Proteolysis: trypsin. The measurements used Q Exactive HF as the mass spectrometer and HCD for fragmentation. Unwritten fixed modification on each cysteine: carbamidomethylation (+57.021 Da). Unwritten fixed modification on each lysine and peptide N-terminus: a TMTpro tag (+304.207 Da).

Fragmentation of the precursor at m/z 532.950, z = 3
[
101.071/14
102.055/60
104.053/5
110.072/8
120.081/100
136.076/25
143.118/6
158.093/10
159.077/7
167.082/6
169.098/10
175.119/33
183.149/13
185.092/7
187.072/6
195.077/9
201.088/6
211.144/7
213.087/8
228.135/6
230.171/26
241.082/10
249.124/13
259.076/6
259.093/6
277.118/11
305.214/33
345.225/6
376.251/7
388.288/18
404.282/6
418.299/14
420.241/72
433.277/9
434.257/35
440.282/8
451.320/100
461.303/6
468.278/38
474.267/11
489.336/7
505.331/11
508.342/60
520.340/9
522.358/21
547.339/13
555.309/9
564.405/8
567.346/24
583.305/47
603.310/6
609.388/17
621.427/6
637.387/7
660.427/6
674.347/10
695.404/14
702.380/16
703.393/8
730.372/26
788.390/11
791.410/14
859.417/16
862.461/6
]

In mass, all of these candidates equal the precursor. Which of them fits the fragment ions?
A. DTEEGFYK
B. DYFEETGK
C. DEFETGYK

Which one? B, DYFEETGK. Matched ions (b and y): 3 for A, 7 for B and 2 for C.

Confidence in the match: secure
Ions assigned: 451.320 (y(1)+), 508.342 (y(2)+), 609.388 (y(3)+), 420.241 (b(1)+), 583.305 (b(2)+), 730.372 (b(3)+), 859.417 (b(4)+), 555.309 (a(2)+), 702.380 (a(3)+), 159.077 (internal TG), 241.082 (internal EE-H2O), 249.124 (internal FE-CO), 259.093 (internal EE), 277.118 (internal FE), 102.055 (Imm-E), 120.081 (Imm-F), 136.076 (Imm-Y), 305.214 (whole tag)